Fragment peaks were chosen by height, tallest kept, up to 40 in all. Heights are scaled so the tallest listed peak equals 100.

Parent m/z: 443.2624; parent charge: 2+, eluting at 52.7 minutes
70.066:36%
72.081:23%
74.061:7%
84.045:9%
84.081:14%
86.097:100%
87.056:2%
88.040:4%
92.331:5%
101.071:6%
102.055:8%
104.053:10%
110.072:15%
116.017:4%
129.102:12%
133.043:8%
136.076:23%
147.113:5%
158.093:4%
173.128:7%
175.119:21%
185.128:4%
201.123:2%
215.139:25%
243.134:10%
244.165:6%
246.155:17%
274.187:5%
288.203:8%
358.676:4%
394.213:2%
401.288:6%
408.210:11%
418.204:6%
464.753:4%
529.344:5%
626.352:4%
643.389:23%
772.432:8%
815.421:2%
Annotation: 84.05 -> imm. E-H2O | 86.10 -> imm. L/I | 87.06 -> imm. N | 101.07 -> imm. Q | 102.06 -> imm. E | 158.09 -> y1-NH3 | 175.12 -> y1 | 215.14 -> a2 | 243.13 -> b2 | 288.20 -> y2 | 401.29 -> y3 | 529.34 -> y4 | 643.39 -> y5 | 772.43 -> y6
Candidates, best first:
- LENQLLR (prob. 99%)
Modifications: none; Elemental formula: C38H68N12O12; Matched intensity: 50%; Bond coverage: 6 of 6; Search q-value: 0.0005; Neutral mass: 884.510 Da; Residues whose order the peaks leave open: none

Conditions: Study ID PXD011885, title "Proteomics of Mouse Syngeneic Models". The sample was prepared from Mus musculus. The sample: strain: 4T1; tumor type: breast cancer; extract: membrane-enriched fraction. Digestion protease: trypsin. Spectra were acquired by HCD fragmentation; the instrument was Q Exactive.